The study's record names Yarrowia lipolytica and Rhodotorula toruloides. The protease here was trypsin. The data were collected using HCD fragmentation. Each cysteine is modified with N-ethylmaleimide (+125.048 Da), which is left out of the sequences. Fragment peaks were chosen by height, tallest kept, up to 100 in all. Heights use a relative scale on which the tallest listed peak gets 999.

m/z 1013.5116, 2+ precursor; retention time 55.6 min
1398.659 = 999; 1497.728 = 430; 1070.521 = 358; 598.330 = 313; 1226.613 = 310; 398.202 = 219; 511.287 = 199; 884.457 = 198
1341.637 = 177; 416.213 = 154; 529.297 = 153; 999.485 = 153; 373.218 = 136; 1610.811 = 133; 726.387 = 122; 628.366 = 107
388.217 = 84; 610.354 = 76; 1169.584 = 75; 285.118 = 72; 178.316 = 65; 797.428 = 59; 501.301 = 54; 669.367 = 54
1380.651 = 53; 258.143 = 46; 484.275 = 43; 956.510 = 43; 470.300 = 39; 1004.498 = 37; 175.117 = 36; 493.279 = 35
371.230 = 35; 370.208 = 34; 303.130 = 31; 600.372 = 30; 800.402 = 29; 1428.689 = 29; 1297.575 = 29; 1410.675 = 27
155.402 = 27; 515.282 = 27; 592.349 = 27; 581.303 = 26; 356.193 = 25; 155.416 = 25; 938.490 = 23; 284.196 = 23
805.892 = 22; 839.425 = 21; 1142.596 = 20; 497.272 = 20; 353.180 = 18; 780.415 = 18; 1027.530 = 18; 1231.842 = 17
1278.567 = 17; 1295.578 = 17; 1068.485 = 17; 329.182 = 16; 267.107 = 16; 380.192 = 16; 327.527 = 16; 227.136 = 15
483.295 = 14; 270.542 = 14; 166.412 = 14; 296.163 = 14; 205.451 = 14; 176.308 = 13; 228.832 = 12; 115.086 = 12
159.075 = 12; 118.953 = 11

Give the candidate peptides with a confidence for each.
SASGLLVGN[+0.9840]GVADSAGAPQPTR
Probability correct: 0.99
Also possible: none close

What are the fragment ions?
y15 = 1398.66; y16 = 1497.73; y11 = 1070.52; y5 = 598.33; y13 = 1226.61; b5-H2O = 398.20; b6-H2O = 511.29; y9 = 884.46; y14 = 1341.64; b5 = 416.21; b6 = 529.30; y10 = 999.49; y3 = 373.22; y17 = 1610.81; y7 = 726.39; b7 = 628.37; a5 = 388.22; b7-H2O = 610.35; y12 = 1169.58; b4-H2O = 285.12; y8 = 797.43; a6 = 501.30; y6 = 669.37; y15-H2O = 1380.65; int SGL = 258.14; b11 = 956.51; prec-H2O 2+ = 1004.50; y1 = 175.12; int SGLL = 371.23; b4 = 303.13; a7 = 600.37; b17 = 1428.69; b17-H2O = 1410.68; y5-NH3 = 581.30; y3-NH3 = 356.19; b11-H2O = 938.49; int GLL = 284.20; b10-H2O = 839.43; int ASGL = 329.18; b2 = 159.08

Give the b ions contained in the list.
b2, b4, b5, b6, b7, b11 and b17.

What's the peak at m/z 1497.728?
mz=1497.728; ion=y16; description=the last 16 residues (VGNGVADSAGAPQPTR), charge 1+

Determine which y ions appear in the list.
y1, y3, y5, y6, y7, y8, y9, y10, y11, y12, y13, y14, y15, y16 and y17.

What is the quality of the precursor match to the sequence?
The error is -2.0 ppm relative to the theoretical m/z of 1013.5136.